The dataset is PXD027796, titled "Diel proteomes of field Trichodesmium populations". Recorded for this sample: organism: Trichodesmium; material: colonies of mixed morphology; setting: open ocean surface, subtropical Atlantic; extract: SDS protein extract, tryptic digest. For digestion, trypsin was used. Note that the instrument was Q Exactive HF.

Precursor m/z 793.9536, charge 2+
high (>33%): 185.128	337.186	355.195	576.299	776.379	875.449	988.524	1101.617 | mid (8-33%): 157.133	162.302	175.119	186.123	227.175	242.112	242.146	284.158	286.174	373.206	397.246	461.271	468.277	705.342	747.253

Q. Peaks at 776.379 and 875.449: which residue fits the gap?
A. A gap of 99.070 fits valine (V), residue mass 99.068.

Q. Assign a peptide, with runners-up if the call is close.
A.
* LATSIILVAEDNSLK: confident, 99%

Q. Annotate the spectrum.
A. 157.133 [a2+]; 185.128 [b2+]; 227.175 [internal-II]; 286.174 [b3+]; 355.195 [b4-H2O+]; 373.206 [b4+]; 461.271 [y4+]; 468.277 [b5-H2O+]; 576.299 [y5+]; 705.342 [y6+]; 776.379 [y7+]; 875.449 [y8+]; 988.524 [y9+]; 1101.617 [y10+]

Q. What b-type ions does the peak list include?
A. b2, b3 and b4.

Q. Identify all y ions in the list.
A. y4, y5, y6, y7, y8, y9 and y10.